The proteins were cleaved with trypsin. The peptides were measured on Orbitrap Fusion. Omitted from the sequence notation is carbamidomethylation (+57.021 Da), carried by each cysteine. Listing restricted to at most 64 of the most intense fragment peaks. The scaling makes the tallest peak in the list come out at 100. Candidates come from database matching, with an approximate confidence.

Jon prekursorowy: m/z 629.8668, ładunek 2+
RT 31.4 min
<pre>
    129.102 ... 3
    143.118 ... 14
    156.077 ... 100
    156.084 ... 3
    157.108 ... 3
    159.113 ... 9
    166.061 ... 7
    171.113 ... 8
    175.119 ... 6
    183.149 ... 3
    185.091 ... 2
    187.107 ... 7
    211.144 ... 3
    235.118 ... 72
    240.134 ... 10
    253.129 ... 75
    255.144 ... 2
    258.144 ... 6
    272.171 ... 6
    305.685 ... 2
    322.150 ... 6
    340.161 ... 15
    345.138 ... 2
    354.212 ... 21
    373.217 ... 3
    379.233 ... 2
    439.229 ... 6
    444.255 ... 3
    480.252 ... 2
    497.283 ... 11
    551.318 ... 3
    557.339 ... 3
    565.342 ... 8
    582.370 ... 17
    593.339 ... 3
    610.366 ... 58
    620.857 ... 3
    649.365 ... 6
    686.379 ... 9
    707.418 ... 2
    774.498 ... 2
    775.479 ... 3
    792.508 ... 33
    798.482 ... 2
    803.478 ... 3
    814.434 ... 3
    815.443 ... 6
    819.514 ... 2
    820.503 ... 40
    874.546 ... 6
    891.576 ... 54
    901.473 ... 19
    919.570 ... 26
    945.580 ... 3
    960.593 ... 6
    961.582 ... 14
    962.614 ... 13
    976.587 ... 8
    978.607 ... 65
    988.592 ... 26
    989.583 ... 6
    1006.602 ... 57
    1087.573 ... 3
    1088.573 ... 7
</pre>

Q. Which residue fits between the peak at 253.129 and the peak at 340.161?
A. The residue matching the gap of 87.032 is serine (S), residue mass 87.032.

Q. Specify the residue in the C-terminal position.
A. H, histidine.

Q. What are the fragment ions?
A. y1 at 156.077 | y2 at 253.129 | y2-H2O at 235.118 | a10 at 978.607 | b6 at 610.366 | b10 at 1006.602 | a9 at 891.576 | b8 at 820.503 | a8 at 792.508 | b9 at 919.570 | b10-H2O at 988.592 | b7++ at 354.212 | a6 at 582.370 | y3 at 340.161 | b5 at 497.283 | int VS-CO at 159.113 | int VS at 187.107 | y4 at 439.229 | b10-NH3 at 989.583 | y6 at 649.365 | y3-H2O at 322.150 | int IP at 211.144 | int PTAAIP at 551.318 | b8-NH3 at 803.478 | int IP-CO at 183.149 | b6-NH3 at 593.339 | prec-H2O++ at 620.857 | b5-NH3 at 480.252 | b7 at 707.418 | int SP at 185.091 | b6++ at 305.685

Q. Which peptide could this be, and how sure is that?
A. RPTAAIPIVSPH
Certainty: very high, 99%